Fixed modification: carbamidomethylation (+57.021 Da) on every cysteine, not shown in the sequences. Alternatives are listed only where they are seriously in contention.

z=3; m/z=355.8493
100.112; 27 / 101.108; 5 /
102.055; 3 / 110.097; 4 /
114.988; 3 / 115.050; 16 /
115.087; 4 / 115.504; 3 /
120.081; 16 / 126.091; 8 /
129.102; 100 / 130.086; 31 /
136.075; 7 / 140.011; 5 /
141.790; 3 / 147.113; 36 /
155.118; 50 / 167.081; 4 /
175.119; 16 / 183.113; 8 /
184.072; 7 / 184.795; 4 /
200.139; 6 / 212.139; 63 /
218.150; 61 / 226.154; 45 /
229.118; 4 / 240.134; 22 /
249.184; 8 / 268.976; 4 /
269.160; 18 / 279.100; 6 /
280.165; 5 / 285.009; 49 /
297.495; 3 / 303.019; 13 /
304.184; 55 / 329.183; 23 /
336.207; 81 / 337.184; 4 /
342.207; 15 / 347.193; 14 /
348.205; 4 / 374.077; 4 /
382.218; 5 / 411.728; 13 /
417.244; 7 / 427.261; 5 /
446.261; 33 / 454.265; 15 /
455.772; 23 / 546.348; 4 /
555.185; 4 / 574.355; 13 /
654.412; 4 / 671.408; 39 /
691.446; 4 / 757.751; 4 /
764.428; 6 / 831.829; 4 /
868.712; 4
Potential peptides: {"GGS[+79.9663]LPKVEAK": 0.99}
Molecular formula: C43H77N12O17P
Monoisotopic mass: 1064.5267 Da
Precursor mass error: -0.6 ppm
Bond coverage: 7 of 9
Protein: Nucleophosmin (NPM1, P06748)
Protein positions: 258-267
Species: Homo sapiens
Measured neutral mass: 1064.526 Da
Stretches of unproven order: S3-L4
Explained peaks: immonium K = 101.108; immonium E = 102.055; b2 = 115.050; y1-H2O = 129.102; y1-NH3 = 130.086; y1 = 147.113; b3-H3PO4 = 184.072; y2-H2O = 200.139; y2 = 218.150; y3-H2O = 329.183; y6 2+ = 336.207; y3 = 347.193; y8-H3PO4 2+ = 427.261; y4 = 446.261; int. PKVE = 454.265; y9-H3PO4 2+ = 455.772; y5 = 574.355; y6 = 671.408

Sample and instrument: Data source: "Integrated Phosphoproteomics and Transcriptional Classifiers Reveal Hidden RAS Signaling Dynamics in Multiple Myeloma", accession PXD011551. The sample was sourced from Homo sapiens. Proteins were proteolysed with trypsin. Peptides were fragmented with HCD and the spectra were recorded on Q Exactive Plus.